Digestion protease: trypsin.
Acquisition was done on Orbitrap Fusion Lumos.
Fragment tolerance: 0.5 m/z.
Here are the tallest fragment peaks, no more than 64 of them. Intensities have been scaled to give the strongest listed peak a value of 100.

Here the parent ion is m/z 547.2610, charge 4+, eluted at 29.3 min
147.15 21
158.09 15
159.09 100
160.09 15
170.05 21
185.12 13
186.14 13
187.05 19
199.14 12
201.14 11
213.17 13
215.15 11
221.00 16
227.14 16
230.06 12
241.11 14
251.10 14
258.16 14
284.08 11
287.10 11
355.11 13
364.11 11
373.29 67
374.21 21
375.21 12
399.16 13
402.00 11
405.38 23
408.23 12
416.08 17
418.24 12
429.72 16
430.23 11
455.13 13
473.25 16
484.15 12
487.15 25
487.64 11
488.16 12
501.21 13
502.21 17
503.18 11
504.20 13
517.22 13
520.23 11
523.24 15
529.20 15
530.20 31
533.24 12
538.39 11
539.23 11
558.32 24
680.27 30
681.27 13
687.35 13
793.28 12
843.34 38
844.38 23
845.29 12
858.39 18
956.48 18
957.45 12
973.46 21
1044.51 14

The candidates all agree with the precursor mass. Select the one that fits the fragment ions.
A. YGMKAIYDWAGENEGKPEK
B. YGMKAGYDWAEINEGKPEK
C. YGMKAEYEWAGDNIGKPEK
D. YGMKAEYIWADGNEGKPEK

Answer: D

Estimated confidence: high
Annotation: 147.15 = y1+, 373.29 = y3+, 501.21 = y4+, 558.32 = y5+, 687.35 = y6+, 858.39 = y8+, 429.72 = y8++, 973.46 = y9+, 487.15 = y9++, 1044.51 = y10+, 221.00 = b2+, 680.27 = b6+, 956.48 = b8+, 258.16 = y2-H2O+, 533.24 = b5-H2O+, 523.24 = a5+ or y10++, 843.34 = b7+ or b15++, 159.09 = imm W, 374.21 = y3+ isotope, 681.27 = b6+ isotope, 957.45 = b8+ isotope